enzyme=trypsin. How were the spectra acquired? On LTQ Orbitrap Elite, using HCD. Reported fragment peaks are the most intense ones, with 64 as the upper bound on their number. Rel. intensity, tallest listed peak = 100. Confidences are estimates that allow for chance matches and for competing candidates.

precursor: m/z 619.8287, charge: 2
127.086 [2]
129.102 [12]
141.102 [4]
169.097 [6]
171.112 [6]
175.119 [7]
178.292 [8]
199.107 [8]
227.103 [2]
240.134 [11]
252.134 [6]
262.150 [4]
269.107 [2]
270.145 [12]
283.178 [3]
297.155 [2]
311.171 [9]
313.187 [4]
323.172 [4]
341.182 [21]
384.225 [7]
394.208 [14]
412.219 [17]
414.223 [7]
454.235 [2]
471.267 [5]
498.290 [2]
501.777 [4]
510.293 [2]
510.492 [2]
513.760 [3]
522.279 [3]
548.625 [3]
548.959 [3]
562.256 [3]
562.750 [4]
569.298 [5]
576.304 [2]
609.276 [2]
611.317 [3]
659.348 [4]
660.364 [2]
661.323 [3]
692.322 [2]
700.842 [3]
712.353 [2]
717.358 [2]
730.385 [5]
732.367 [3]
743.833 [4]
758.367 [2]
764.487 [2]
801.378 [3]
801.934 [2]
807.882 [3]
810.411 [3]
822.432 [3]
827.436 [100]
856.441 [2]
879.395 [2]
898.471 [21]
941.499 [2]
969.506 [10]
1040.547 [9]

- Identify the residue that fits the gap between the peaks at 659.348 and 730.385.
  With a residue mass of 71.037, alanine (A) matches the gap of 71.037.

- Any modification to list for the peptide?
  No, none.

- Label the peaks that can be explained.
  [(175.119, "y1 +R"), (471.267, "y4 +PAQ"), (659.348, "y6 +ST"), (730.385, "y7 +A"), (827.436, "y8 +P"), (414.223, "y8^2+"), (898.471, "y9 +A"), (969.506, "y10 +A"), (1040.547, "y11 +A"), (569.298, "y12^2+ +P"), (199.107, "b2 +TP"), (270.145, "b3 +A"), (341.182, "b4 +A"), (412.219, "b5 +A"), (810.411, "y8-17"), (252.134, "b3-18"), (323.172, "b4-18"), (394.208, "b5-18"), (171.112, "a2"), (313.187, "a4"), (384.225, "a5"), (611.317, "p-17^2+"), (141.102, "internal PA-28"), (169.097, "internal PA"), (240.134, "internal PAA"), (297.155, "internal PAQ"), (311.171, "internal PAAA")]

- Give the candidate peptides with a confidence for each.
  TPAAAPASTPAQR
Conf.: confident, 99%
Next best: nothing close

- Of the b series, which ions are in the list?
  b2, b3, b4 and b5.

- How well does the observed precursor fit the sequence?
  The theoretical value, m/z 619.8280, yields a relative error of +1.1 ppm.

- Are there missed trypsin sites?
  The peptide contains none.